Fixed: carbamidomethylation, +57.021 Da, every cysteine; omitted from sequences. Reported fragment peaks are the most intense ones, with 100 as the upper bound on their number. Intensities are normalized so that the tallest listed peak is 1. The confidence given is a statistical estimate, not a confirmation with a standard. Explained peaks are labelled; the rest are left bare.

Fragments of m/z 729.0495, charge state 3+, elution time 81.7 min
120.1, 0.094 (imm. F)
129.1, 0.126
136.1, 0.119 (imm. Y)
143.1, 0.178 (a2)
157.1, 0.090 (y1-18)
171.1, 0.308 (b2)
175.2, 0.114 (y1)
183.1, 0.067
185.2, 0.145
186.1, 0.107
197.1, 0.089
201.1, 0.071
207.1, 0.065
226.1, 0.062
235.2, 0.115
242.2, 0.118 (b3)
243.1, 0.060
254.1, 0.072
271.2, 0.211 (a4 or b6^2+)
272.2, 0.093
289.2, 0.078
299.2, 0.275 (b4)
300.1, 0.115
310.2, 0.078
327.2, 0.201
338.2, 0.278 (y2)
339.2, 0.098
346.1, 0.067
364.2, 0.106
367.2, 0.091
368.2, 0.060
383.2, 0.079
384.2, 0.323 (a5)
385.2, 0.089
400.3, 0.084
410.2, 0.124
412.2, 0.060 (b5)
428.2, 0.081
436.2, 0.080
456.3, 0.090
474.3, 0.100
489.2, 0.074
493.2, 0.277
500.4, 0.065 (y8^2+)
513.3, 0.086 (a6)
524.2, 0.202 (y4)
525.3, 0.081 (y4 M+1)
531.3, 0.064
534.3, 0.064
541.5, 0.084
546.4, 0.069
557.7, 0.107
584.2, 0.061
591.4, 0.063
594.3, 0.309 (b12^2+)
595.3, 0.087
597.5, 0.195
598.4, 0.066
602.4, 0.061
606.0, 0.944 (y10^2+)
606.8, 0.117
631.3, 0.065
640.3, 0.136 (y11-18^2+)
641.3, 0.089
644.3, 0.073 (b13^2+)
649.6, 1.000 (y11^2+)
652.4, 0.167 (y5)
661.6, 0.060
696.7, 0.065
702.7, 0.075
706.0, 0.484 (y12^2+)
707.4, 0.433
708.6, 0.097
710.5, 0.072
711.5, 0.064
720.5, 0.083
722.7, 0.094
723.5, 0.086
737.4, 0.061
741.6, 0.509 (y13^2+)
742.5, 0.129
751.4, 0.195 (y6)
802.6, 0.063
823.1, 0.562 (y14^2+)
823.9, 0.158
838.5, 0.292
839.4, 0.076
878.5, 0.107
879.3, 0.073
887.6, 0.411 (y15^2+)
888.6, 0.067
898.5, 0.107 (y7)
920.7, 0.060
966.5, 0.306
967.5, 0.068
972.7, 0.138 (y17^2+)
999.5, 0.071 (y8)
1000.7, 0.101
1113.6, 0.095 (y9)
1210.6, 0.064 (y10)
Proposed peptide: LGAGLEYAISPNTFVKGEYR (99%)
PTMs: none
Molecular formula: C100H153N25O30
Precursor error: +2.4 ppm
Explained intensity: 53%
Cleavages seen: 17 of 19
Residues the ladder does not order: L1-G2, G17-E18

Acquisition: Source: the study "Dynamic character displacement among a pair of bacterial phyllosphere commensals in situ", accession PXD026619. Organisms in this study: Rhizobium sp. Leaf68 and Sphingomonas sp. Leaf257. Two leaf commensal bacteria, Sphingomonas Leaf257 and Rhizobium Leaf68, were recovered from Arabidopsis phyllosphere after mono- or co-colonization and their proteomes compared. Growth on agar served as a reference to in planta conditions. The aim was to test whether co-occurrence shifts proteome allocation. The protein sample was treated with trypsin for digestion. The mass spectrometer used was Orbitrap Fusion, with HCD as the fragmentation method. Low-resolution MS/MS; allow 0.5 m/z on fragment masses.